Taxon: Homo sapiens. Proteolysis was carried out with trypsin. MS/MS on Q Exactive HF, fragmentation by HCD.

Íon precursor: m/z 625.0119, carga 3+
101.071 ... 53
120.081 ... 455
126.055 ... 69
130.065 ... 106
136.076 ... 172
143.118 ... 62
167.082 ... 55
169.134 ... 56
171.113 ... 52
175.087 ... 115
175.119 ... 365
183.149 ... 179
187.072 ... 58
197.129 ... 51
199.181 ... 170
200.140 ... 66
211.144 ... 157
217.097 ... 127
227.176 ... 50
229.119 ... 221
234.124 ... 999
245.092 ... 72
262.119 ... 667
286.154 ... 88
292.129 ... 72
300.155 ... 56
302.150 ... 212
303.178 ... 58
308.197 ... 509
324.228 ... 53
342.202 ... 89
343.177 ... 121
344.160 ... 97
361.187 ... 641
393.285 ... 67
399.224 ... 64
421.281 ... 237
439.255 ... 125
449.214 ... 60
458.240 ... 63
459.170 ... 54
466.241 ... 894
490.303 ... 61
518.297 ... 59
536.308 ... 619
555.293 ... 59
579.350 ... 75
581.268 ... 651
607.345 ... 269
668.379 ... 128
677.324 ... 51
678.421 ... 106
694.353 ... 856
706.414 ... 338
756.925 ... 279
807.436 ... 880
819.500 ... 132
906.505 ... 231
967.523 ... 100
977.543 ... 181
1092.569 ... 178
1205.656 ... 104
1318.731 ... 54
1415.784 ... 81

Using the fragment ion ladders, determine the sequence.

The precursor's neutral mass is 1872.014 Da, given m/z 625.0119 and charge 3+.

y ions, from the C-terminus, starting at water plus a proton (19.018):
y1 175.119: +156.101 = R
y2 303.178: +128.059 = Q
y3 466.241: +163.063 = Y
y4 581.268: +115.027 = D
y5 694.353: +113.085 = L/I
y6 807.436: +113.083 = L/I
y7 906.505: +99.069 = V
y8 977.543: +71.038 = A
y9 1092.569: +115.026 = D
y10 1205.656: +113.087 = L/I
y11 1318.731: +113.075 = L/I
y12 1415.784: +97.053 = P
From: last y ion; to: whole peptide (MH+); difference: 457.24 = an open gap

Start at 1.007 (a proton) and follow the b series from the N-terminus:
b2 262.119: +261.112 = tentatively F + N, order unknown
b3 361.187: +99.068 = V
b4 458.240: +97.053 = P
b5 555.293: +97.053 = P
b6 668.379: +113.086 = L/I
b(n) 967.523: +299.144 = tentatively L/I + W, order unknown

The steps fix {261.112}VPPLLDAVLLDYQR, where a mass stands for residues that they leave open. Mass does not tell L from I, so L stands for either.

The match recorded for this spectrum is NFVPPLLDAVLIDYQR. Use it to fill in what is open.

261.112: NF, 261.111 by calculation
The whole peptide comes to 1872.015 Da, against 1872.014 measured.

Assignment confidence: confident
Ions assigned: 101.07 = Imm-Q, 120.08 = Imm-F, 136.08 = Imm-Y, 143.12 = AV-CO internal, 169.13 = VP-CO internal, 171.11 = AV internal, 175.12 = y1, 183.15 = PL-CO internal, 187.07 = DA internal, 197.13 = VP internal, 199.18 = LL-CO internal, 211.14 = PL internal, 227.18 = LL internal, 229.12 = LD internal, 234.12 = a2, 245.09 = b2-NH3, 262.12 = b2, 286.15 = y2-NH3, 292.13 = YQ internal, 300.16 = LDA internal, 303.18 = y2, 308.20 = PPL internal, 324.23 = PLL internal, 342.20 = LLD internal, 343.18 = b3-H2O, 344.16 = b3-NH3, 361.19 = b3, 399.22 = LDAV internal, 421.28 = PPLL internal, 439.26 = PLLD internal, 449.21 = y3-NH3, 458.24 = b4, 466.24 = y3, 536.31 = PPLLD internal, 555.29 = b5, 581.27 = y4, 607.35 = PPLLDA internal, 668.38 = b6, 677.32 = y5-NH3, 694.35 = y5, 756.93 = y13 2+, 807.44 = y6, 906.51 = y7, 967.52 = b9, 977.54 = y8, 1092.57 = y9, 1205.66 = y10, 1318.73 = y11, 1415.78 = y12